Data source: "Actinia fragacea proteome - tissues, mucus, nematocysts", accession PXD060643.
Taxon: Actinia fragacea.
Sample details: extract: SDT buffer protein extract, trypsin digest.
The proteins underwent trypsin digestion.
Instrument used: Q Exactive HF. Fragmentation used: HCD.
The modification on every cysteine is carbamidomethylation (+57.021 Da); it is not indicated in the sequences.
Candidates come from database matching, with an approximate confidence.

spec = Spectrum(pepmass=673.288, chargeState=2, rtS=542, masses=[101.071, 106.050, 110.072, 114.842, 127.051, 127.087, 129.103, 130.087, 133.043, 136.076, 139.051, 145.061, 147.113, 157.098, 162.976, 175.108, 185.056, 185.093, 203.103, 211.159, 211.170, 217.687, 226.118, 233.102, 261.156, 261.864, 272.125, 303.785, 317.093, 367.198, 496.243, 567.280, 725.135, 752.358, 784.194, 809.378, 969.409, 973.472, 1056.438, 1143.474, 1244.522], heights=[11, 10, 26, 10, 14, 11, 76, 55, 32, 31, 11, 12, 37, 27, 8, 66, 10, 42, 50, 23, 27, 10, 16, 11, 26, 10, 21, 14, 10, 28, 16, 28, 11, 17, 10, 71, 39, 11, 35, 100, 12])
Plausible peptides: {"TTSSCGGQAEGYK": "99%"}
Chemical formula: C53H84N16O23S
Share of listed intensity explained: 71%
Bond coverage: 10 of 12
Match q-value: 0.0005
Protein: receptor protein-tyrosine kinase (LOC116286861, A0A6P8H1N0)
Protein positions: 329-341
Neutral mass: 1344.561 Da
Peak assignments:
imm(Q): 101.07
y1-18: 129.10
y1-17: 130.09
imm(C(cam)): 133.04
imm(Y): 136.08
y1: 147.11
a2: 175.11
b2-18: 185.09
b2: 203.10
b3-18: 272.13
y3: 367.20
y4: 496.24
y5: 567.28
y7: 752.36
y8: 809.38
y9: 969.41
y10: 1056.44
y11: 1143.47
y12: 1244.52